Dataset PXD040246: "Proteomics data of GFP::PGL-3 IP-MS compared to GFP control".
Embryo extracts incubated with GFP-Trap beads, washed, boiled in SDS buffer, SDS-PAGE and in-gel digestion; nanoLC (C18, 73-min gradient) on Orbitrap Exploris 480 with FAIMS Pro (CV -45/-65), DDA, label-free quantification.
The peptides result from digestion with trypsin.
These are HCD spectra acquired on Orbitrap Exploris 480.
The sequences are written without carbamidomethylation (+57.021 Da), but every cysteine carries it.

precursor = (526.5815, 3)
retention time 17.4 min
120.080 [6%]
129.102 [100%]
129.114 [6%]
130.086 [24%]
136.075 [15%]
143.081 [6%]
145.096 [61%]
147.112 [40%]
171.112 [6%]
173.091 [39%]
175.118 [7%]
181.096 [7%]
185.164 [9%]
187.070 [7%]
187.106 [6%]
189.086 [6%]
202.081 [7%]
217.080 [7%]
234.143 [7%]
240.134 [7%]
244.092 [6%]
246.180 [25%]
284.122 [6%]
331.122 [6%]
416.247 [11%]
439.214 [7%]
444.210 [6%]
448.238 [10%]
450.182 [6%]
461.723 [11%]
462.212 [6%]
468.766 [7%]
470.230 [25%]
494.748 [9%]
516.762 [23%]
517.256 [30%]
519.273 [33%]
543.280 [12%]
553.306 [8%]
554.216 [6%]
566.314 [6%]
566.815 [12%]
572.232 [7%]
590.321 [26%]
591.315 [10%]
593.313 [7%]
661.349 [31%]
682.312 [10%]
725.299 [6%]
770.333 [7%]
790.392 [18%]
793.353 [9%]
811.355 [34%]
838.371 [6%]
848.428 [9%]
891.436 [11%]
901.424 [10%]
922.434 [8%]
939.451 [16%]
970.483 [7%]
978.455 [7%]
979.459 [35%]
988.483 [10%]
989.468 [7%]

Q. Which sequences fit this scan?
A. TASENSPTEAAASDVK 0.99

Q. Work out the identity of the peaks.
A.
  129.102 y1-H2O
  130.086 y1-NH3
  145.096 a2
  147.112 y1
  173.091 b2
  246.180 y2
  331.122 int SEN
  448.238 y4
  494.748 y10²⁺
  519.273 y5
  572.232 b6-H2O
  661.349 y7
  770.333 b8-H2O
  790.392 y8
  891.436 y9
  970.483 y10-H2O
  988.483 y10

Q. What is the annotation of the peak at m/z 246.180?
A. m/z 246.180 is due to y2, that is, the last 2 residues (VK), charge 1+.

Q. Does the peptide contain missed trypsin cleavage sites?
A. It has none.

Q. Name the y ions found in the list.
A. y1, y2, y4, y5, y7, y8, y9 and y10.

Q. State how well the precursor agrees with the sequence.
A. Calculated m/z: 526.5812; error: +0.6 ppm.